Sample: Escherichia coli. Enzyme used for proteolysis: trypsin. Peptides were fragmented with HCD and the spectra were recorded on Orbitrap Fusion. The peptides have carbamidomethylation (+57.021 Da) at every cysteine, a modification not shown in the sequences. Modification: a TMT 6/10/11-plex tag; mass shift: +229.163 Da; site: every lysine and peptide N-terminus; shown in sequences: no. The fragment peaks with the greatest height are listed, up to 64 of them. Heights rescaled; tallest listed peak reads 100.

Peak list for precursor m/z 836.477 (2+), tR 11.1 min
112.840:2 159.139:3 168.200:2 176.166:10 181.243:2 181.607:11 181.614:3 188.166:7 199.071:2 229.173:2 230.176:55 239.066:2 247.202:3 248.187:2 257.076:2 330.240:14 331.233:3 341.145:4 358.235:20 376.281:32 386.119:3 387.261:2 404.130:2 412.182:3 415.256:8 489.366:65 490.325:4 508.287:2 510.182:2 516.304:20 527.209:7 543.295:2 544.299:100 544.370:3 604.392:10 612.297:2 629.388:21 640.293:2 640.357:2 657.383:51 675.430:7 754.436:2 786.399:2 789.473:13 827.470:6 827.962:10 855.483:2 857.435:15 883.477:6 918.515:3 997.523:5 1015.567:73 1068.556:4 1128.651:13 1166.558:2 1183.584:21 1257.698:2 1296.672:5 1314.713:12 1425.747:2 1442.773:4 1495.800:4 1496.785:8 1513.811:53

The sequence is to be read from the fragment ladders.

Precursor at m/z 836.477 and 2+, hence neutral mass 1670.939 Da.

y ladder (C-terminus first), start = water + proton (19.018):
y1 376.281: +357.263 = K(+229.16)
y2 489.366: +113.085 = L/I
y3 604.392: +115.026 = D
y4 675.430: +71.038 = A
y5 789.473: +114.043 = N
y6 918.515: +129.042 = E
y7 1015.567: +97.052 = P
y8 1128.651: +113.084 = L/I
y9 1257.698: +129.047 = E
y10 1314.713: +57.015 = G
The last y ion falls 357.23 short of MH+, which corresponds to Q with the terminal +229.16

b series, reading in from the N-terminus, initial value a proton (1.007):
b1 358.235: +357.228 = Q with the terminal +229.16
b2 415.256: +57.021 = G
b3 544.299: +129.043 = E
b4 657.383: +113.084 = L/I
b5 754.436: +97.053 = P
b6 883.477: +129.041 = E
b7 997.523: +114.046 = N
b8 1068.556: +71.033 = A
b9 1183.584: +115.028 = D
b10 1296.672: +113.088 = L/I
MH+ less water exceeds the last b ion by 357.26, corresponding to K(+229.16)

The matched sequence, QGEIPENADLK, has a theoretical mass of 1670.924 Da. Caveat: nothing in these steps tells L from I.

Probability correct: 99%
Labelled peaks: y1 = 376.281, y2 = 489.366, y3 = 604.392, y4 = 675.430, y5 = 789.473, y6 = 918.515, y7 = 1015.567, y7++ = 508.287, y8 = 1128.651, y9 = 1257.698, y10 = 1314.713, b1 = 358.235, b2 = 415.256, b3 = 544.299, b4 = 657.383, b5 = 754.436, b6 = 883.477, b7 = 997.523, b8 = 1068.556, b9 = 1183.584, b10 = 1296.672, b4-NH3 = 640.357, b9-NH3 = 1166.558, a1 = 330.240, a2 = 387.261, a3 = 516.304, a4 = 629.388, a6 = 855.483, precursor-H2O++ = 827.470, precursor-NH3++ = 827.962, int PENA = 412.182, int PENAD = 527.209